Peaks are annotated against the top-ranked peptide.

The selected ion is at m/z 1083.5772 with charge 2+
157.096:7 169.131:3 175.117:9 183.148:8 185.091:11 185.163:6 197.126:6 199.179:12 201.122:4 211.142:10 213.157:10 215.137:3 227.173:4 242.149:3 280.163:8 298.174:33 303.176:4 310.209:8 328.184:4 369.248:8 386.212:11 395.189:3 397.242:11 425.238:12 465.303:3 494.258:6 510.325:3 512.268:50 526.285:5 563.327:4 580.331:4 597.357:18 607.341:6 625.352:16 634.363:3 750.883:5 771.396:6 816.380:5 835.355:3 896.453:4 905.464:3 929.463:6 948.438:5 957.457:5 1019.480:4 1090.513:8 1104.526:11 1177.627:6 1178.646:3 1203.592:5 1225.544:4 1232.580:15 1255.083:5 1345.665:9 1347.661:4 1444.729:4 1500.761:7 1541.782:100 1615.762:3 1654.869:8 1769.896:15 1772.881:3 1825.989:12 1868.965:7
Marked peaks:
175.117	y1 +R
303.176	y2 +Q
563.327	y4 +FL
634.363	y5 +A
957.457	y7 +C[Carbamidomethyl]Y
1104.526	y8 +F
1232.580	y9 +Q
1345.665	y10 +L
1444.729	y11 +V
1541.782	y12 +P
771.396	y12²⁺
1654.869	y13 +I
1769.896	y14 +D
1868.965	y15 +V
185.091	b2 +SP
298.174	b3 +L
397.242	b4 +V
512.268	b5 +D
625.352	b6 +I
280.163	b3-H2O
494.258	b5-H2O
607.341	b6-H2O
157.096	a2
369.248	a4
597.357	a6
169.131	PV-CO internal
183.148	PL-CO internal
185.163	LV-CO internal
197.126	PV internal
211.142	PL internal
213.157	LV internal
242.149	LQ internal
310.209	PLV internal
328.184	LVD internal
425.238	PLVD internal
Candidate: SPLVDIPVLQFC[Carbamidomethyl]YAFLQR (almost certain)
Formula: C102H156N24O26S
Calculated mass: 2165.1343 Da
Precursor error: +2.5 ppm
Protein: Protein DOP1B (DOP1B, Q9Y3R5)
Residues: 1755-1772
Protein's organism: Homo sapiens
Observed mass: 2165.140 Da

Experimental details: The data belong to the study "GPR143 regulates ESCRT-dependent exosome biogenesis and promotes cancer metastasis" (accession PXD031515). Organism of origin: Homo sapiens. Measured on Q Exactive.